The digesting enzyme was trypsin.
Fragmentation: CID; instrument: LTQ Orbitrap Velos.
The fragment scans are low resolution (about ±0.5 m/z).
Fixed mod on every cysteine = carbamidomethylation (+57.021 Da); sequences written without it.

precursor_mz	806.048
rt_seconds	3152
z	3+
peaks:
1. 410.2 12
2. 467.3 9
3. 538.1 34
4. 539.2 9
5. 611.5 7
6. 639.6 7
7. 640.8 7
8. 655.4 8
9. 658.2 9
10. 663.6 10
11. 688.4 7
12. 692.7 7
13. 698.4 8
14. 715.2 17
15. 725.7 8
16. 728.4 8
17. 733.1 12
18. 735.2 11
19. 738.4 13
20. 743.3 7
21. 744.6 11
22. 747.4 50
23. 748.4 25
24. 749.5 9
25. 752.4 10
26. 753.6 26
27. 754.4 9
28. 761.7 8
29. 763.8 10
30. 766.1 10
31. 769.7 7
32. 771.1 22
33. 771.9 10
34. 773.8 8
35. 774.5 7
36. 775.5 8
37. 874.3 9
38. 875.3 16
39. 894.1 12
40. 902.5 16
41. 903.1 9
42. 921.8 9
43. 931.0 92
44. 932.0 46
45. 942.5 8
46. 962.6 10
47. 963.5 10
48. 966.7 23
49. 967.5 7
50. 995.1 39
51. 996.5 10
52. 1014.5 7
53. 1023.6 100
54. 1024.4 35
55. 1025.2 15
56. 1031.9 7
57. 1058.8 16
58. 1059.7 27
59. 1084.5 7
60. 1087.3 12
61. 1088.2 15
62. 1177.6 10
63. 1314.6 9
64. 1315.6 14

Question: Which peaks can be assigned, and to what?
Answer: [(747.4, "y6"), (875.3, "y7"), (962.6, "y8"), (1177.6, "y10"), (1314.6, "y11"), (874.3, "y15^2+"), (902.5, "y16^2+"), (931.0, "y17^2+"), (966.7, "y18^2+"), (995.1, "y19^2+"), (1023.6, "y20^2+"), (725.7, "y22^3+"), (744.6, "y23^3+"), (1014.5, "y20-18^2+"), (410.2, "b7-18"), (467.3, "b8-18"), (538.1, "b9-18"), (1084.5, "b15-18"), (611.5, "b16-18^2+"), (539.2, "b9-18 isotope"), (748.4, "y6 isotope")]

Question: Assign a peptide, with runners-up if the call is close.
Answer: GGAGGAGGAGGGVYLHSQSQPSSQYR(+10.01), probability 99%

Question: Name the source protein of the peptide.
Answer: FERM domain-containing protein 4A (FRMD4A, Q9P2Q2), residues 808 to 833.

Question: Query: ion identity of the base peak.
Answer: The ion y20^2+ accounts for m/z 1023.6: the last 20 residues (GGAGGGVYLHSQSQPSSQYR), charge 2+.

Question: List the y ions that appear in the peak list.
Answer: y6, y7, y8, y10, y11, y15, y16, y17, y18, y19, y20, y22 and y23.